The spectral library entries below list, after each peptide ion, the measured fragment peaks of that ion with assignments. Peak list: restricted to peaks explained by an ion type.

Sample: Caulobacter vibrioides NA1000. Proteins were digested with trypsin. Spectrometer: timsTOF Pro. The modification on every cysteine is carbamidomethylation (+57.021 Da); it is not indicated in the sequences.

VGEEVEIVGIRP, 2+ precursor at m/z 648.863
productMz=259.091 | y=0.093 | annotation=internal EE
productMz=272.170 | y=0.266 | annotation=y2
productMz=286.138 | y=0.100 | annotation=b3
productMz=415.180 | y=0.385 | annotation=b4
productMz=442.279 | y=1.000 | annotation=y4
productMz=514.245 | y=0.102 | annotation=b5
productMz=561.809 | y=0.100 | annotation=y10-H2O²⁺
productMz=625.286 | y=0.089 | annotation=b6-H2O
productMz=640.351 | y=0.081 | annotation=parent-NH3²⁺
productMz=643.281 | y=0.115 | annotation=b6
productMz=654.431 | y=0.183 | annotation=y6
productMz=738.370 | y=0.077 | annotation=b7-H2O
productMz=783.476 | y=0.816 | annotation=y7
productMz=882.540 | y=0.446 | annotation=y8
productMz=1123.613 | y=0.125 | annotation=y10-NH3
productMz=1181.652 | y=0.334 | annotation=b11
productMz=1296.714 | y=0.379 | annotation=parent
Estimated confidence: near certain